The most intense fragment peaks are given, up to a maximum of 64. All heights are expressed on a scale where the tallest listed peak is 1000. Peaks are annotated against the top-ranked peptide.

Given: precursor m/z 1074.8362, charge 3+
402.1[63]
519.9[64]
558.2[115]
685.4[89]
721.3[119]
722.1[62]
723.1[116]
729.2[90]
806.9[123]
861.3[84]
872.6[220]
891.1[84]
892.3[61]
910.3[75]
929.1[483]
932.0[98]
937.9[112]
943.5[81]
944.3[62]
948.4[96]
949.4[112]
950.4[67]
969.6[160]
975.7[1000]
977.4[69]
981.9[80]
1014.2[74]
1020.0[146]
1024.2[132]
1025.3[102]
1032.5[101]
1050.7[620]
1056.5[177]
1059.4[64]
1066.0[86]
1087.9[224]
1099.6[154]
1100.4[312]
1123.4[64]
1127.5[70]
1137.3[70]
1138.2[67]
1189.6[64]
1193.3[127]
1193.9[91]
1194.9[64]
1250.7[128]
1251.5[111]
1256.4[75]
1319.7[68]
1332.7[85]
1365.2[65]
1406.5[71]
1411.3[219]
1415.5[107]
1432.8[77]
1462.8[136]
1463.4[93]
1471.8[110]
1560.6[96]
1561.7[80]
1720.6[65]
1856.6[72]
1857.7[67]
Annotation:
1050.7 → b17(2+)
929.1 → b15(2+)
1100.4 → b18(2+)
872.6 → b14(2+)
1056.5 → b8
1462.8 → b26-H2O(2+)
1024.2 → y10
1250.7 → b21(2+)
1193.3 → b20(2+)
806.9 → b13(2+)
723.1 → y7
1471.8 → b26(2+)
1415.5 → b25(2+)
1025.3 → y10 iso1
729.2 → b5
685.4 → b11(2+)
910.3 → b7-NH3
1256.4 → b10
1856.6 → b15
1127.5 → b9
1857.7 → b15 iso1
1123.4 → y11
402.1 → a2
Sequence: (+229.16)-SLGQNPTEAELQDMINEVDADGNGTIDF
Estimated confidence: very likely, 90%
Next best: none in contention
Formula: C132[13C]4H213N34[15N]O53S | Theoretical neutral mass: 3221.4873 Da | Cleavages seen: 14 of 27 | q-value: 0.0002 | Specificity: one end was not made by the enzyme | Order taken from the database: S1-N5, P6-E8, Q12-D13, N16-E17, D19-A20, G22-T25, D27-F28

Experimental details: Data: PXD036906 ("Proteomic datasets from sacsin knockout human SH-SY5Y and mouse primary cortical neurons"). The sample comes from Mus musculus. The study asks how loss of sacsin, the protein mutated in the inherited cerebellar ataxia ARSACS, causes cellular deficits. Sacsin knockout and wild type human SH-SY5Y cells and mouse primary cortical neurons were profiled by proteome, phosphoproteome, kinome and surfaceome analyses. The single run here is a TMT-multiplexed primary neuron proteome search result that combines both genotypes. Proteolytic enzyme: trypsin. The spectra were recorded with CID fragmentation. Fragment m/z values are accurate only to about 0.5.